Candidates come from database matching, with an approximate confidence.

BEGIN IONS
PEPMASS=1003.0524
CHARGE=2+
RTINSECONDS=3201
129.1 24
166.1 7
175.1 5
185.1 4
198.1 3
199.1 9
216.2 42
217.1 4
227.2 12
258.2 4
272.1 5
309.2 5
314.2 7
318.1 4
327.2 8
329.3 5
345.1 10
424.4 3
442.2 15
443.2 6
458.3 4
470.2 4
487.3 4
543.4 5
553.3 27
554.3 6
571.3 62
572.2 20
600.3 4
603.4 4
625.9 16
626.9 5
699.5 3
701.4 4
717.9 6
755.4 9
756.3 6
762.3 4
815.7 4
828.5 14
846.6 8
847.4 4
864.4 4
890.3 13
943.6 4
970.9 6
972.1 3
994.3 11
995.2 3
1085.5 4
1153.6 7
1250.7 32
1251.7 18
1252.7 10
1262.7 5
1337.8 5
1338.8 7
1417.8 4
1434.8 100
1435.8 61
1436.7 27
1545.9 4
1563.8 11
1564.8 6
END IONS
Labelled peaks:
| m/z | ion |
|---|---|
| 175.1 | y1 |
| 272.1 | y2 |
| 487.3 | y4 |
| 600.3 | y5 |
| 699.5 | y6 |
| 828.5 | y7 |
| 943.6 | y8 |
| 1153.6 | y10 |
| 1250.7 | y11 |
| 625.9 | y11 2+ |
| 1337.8 | y12 |
| 1434.8 | y13 |
| 717.9 | y13 2+ |
| 1563.8 | y14 |
| 846.6 | y15 2+ |
| 890.3 | y16 2+ |
| 227.2 | b2 |
| 314.2 | b3 |
| 442.2 | b4 |
| 571.3 | b5 |
| 755.4 | b7 |
| 470.2 | y4-NH3 |
| 1417.8 | y13-NH3 |
| 1545.9 | y14-H2O |
| 424.4 | b4-H2O |
| 553.3 | b5-H2O |
| 199.1 | a2 |
| 543.4 | a5 |
| 994.3 | p-H2O 2+ |
| 443.2 | b4 isotope |
| 572.2 | b5 isotope |
| 1251.7 | y11 isotope |
| 1435.8 | y13 isotope |
| 1564.8 | y14 isotope |
Peptide: LLSKEPSPPIDEVINTPR
Confidence: very strong, 99%
Other candidates: none
Mods: none
Chemical formula: C89H149N23O29
Intensity explained: 69%
Cleavages seen: 14 of 17
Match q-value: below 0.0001
Source protein: Importin subunit alpha-7 (KPNA6, O60684)
Position in protein: 107-124
Taxon: Homo sapiens
Precursor neutral mass: 2004.090 Da

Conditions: The sample originates from Homo sapiens. The protease used was trypsin. Peptides were fragmented with HCD and the spectra were recorded on Orbitrap Fusion. Low-resolution MS/MS; allow 0.5 m/z on fragment masses.